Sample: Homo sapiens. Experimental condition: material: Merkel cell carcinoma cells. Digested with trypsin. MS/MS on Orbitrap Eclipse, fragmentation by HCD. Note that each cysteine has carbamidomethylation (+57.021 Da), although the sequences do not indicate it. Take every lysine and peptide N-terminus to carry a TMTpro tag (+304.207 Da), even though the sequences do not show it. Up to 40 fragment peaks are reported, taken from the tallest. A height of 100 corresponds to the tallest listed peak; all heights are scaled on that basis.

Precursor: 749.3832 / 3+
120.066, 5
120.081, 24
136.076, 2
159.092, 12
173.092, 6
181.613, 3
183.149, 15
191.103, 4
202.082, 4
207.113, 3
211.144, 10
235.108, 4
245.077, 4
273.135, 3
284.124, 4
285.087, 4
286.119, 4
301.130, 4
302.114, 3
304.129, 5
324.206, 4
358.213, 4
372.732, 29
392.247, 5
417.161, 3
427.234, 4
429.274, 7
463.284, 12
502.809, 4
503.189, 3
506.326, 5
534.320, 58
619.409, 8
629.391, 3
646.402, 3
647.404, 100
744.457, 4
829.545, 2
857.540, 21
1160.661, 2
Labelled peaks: y1 = 120.066 | y2 = 191.103 | b1 = 392.247 | b2 = 463.284 | b3 = 534.320 | b4 = 647.404 | b5 = 744.457 | b6 = 857.540 | y2-18 = 173.092 | y4-18 = 417.161 | b4-18 = 629.391 | b9-18 = 1160.661 | a3 = 506.326 | a4 = 619.409 | a6 = 829.545 | int(LP-28) = 183.149 | int(SN) = 202.082 | int(FS-28) = 207.113 | int(LP) = 211.144 | int(FS) = 235.108 | int(DE) = 245.077 | int(NW-28) = 273.135 | int(NW) = 301.130 | int(WD) = 302.114 | int(PIF) = 358.213 | int(SNWD) = 503.189 | Imm-F = 120.081 | Imm-W = 159.092
Candidate: SAALPIFSSFVSNWDEAT
Confidence: 90%
Calculated mass: 2245.1228 Da
Intensity explained: 82%
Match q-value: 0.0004
Protein match: Ribosomal L1 domain-containing protein 1 (RSL1D1, O76021)
Protein's organism: Homo sapiens
Observed mass: 2245.128 Da